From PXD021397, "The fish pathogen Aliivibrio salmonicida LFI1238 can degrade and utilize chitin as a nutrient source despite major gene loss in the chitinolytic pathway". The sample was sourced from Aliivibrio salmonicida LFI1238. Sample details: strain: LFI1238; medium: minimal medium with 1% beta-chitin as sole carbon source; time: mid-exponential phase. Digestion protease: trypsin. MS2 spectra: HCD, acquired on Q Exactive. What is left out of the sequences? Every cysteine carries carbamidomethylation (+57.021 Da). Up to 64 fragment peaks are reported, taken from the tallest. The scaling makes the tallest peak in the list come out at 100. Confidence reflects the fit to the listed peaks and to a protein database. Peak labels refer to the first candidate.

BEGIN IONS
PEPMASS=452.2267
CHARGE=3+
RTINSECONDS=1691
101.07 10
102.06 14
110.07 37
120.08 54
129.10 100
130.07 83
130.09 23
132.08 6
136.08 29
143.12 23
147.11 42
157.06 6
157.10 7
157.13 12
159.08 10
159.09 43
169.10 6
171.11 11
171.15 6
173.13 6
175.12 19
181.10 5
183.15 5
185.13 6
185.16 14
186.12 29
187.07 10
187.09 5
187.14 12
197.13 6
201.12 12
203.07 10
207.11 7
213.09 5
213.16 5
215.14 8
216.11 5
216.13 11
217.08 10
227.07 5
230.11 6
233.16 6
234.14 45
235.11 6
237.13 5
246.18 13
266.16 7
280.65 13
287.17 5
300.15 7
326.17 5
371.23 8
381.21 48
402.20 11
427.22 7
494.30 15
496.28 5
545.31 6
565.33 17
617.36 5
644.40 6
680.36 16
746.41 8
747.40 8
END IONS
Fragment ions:
120.08,imm F
129.10,y1-H2O
130.09,y1-NH3
147.11,y1
159.09,imm W
169.10,b2-NH3
186.12,b2
216.13,y2-H2O
234.14,y2
287.17,b3
300.15,int. DAI
381.21,y3
402.20,b4
494.30,y4
565.33,y5
680.36,y6
Proposed sequence: GKTDWSDAIFSK (99%)
Mods: none
Theoretical neutral mass: 1353.6565 Da
Explained intensity: 47%
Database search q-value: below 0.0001
Protein match: Cytochrome c (VSAL_II0462, B6ER86)
Protein's organism: Aliivibrio salmonicida
Stretches of unproven order: G1-K2, W5-S6